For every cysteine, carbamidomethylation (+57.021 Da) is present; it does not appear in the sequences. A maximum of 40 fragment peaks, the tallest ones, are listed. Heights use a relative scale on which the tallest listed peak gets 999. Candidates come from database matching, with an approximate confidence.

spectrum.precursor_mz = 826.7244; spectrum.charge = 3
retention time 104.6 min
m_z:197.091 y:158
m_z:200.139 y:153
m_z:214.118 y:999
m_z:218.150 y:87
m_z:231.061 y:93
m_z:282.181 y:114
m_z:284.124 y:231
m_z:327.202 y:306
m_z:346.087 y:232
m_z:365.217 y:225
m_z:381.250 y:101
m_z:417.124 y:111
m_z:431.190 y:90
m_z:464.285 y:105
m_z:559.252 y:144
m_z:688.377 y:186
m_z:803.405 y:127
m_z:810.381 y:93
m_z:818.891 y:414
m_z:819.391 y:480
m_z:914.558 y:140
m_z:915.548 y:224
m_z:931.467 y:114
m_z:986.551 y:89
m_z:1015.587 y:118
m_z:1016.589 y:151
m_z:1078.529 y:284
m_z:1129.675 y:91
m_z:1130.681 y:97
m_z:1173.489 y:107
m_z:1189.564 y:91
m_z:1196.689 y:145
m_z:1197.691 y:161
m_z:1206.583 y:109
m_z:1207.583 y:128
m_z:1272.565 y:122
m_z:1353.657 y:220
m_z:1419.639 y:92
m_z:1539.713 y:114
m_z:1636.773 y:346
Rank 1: VNIVDDDAPGEFQFQDSHVFAK [99%]
Mods: none; Formula: C111H160N28O37; Theoretical neutral mass: 2477.1499 Da; Precursor mass error: +0.6 ppm; Matched intensity: 78%; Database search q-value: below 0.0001; Observed mass: 2477.151 Da; Residues the ladder does not order: V1-N2, V4-A8, G10-E11, S17-H18, A21-K22
Peak labels: b2 at 214.118; y14++ M+1 at 819.391; y14++ at 818.891; y14 at 1636.773; b3 at 327.202; y9 at 1078.529; internal-DDD at 346.087; internal-DAP at 284.124; y3 at 365.217; y11 at 1353.657; y6 at 688.377; b2-NH3 at 197.091; y2-H2O at 200.139; internal-PGEFQ at 559.252; y10 M+1 at 1207.583; y7 at 803.405; b12 at 1272.565; y13 at 1539.713; y8 at 931.467; internal-DDDA at 417.124; y10 at 1206.583; y4 at 464.285; y14-NH3++ at 810.381; internal-DD at 231.061; y10-NH3 at 1189.564; internal-PGEF at 431.190; y2 at 218.150

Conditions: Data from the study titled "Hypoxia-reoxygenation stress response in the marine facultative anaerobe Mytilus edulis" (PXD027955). Sample origin: Mytilus edulis. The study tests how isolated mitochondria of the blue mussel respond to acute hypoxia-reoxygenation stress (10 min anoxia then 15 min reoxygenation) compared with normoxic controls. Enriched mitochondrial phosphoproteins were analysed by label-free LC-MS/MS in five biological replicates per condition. The sample was digested using trypsin. The peptides were measured on Q Exactive.